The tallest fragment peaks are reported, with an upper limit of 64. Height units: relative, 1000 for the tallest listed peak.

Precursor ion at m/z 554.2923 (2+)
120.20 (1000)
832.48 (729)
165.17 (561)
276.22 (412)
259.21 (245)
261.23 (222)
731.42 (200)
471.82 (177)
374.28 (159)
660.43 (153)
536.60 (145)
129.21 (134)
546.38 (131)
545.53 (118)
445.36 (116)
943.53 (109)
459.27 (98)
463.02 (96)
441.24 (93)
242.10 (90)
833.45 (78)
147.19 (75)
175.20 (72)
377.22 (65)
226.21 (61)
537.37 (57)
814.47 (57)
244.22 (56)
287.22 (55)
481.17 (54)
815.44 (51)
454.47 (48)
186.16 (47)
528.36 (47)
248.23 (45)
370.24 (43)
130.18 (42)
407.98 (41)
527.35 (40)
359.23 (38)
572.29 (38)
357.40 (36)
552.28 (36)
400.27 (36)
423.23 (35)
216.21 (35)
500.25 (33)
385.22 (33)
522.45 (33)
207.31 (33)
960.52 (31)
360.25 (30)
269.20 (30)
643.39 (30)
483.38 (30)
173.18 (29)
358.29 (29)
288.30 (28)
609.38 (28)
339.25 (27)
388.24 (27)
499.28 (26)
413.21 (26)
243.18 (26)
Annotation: 129.21 is y1-H2O+, 147.19 is y1+, 244.22 is y2-NH3+, 248.23 is a2+, 259.21 is b2-NH3+, 261.23 is y2+, 276.22 is b2+, 359.23 is b3-H2O+, 374.28 is y3+, 377.22 is b3+, 445.36 is y4+, 471.82 is y9-H2O++, 528.36 is y5-H2O+, 545.53 is p-H2O++, 546.38 is y5+, 643.39 is y6-NH3+, 660.43 is y6+, 731.42 is y7+, 814.47 is y8-H2O+, 832.48 is y8+, 833.45 is y8+ M+1, 943.53 is b9-H2O+ or y9-NH3+, 960.52 is y9+
ID: FQTANTALNK
Conf.: 99%
Alternatives: none close
Modified residues: none
Molecular formula: C48H78N14O16
Calculated mass: 1106.5720 Da
Backbone bonds with an ion: 9 of 9
Precursor neutral mass: 1106.570 Da
Order not fixed by the main ion series: none

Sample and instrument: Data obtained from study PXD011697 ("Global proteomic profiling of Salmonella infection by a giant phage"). The sample: organism: Salmonella enterica serovar Typhimurium; material: cells; medium: M9CA medium with glucose. enzyme=trypsin. The peptides were measured on Orbitrap Fusion Lumos. Fragment tolerance: 0.5 m/z.